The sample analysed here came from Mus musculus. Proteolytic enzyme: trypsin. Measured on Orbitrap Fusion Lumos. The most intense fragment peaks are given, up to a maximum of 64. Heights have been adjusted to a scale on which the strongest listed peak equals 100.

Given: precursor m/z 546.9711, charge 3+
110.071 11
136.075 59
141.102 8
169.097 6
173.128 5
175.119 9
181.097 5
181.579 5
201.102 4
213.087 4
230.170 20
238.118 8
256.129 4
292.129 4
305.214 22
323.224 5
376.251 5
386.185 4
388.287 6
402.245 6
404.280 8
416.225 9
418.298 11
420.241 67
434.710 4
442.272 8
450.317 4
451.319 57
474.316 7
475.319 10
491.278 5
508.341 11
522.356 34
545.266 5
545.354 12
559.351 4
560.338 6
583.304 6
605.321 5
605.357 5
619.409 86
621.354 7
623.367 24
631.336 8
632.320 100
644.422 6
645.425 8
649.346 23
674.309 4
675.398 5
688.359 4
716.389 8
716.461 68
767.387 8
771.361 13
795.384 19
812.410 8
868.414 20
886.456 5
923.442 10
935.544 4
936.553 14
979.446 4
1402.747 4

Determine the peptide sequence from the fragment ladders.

Precursor record: m/z 546.9711 | charge 3+ | neutral mass 1637.891 Da.

y ladder from the C-terminus, baseline water + proton = 19.018:
y1 451.319: +432.301 = K(+304.21)
y2 522.356: +71.037 = A
y3 619.409: +97.053 = P
y4 716.461: +97.052 = P
Spacing between the final y ion and MH+: 922.44 = an unread stretch

b-ion series, N-terminus onward, starting at 1.007 (a proton):
b1 420.241: +419.234 = D with the terminal +304.21
b3 632.320: +212.079 = a gap that may be D + P (this step gives no order)
b4 795.384: +163.064 = Y
b5 923.442: +128.058 = Q

So far the sequence reads [+304.2071]-D(212.079 Da)YQPPAK[+304.2071], with masses in place of the unread parts.

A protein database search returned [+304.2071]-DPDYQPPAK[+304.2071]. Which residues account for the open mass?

212.079 = PD (calculated 212.080)
Peptide mass: 1637.891 Da (calculated).

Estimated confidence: 99%
Ions assigned: 632.320 b_3 | 619.409 y_3 | 716.461 y_4 | 420.241 b_1 | 136.075 imm Y | 451.319 y_1 | 522.356 y_2 | 305.214 whole tag | 795.384 b_4 | 923.442 b_5 | 141.102 PA-CO internal | 767.387 a_4 | 169.097 PA internal | 292.129 YQ internal | 213.087 PD internal
Probably co-isolated: [+304.2071]-VAAVQPPEEGPSR/3 at m/z 547.64, with 175.119 y_1 | 416.225 y_4 | 475.319 b_2 | 545.266 y_5 | 645.425 b_4 | 674.309 y_6 | 771.361 y_7 | 868.414 y_8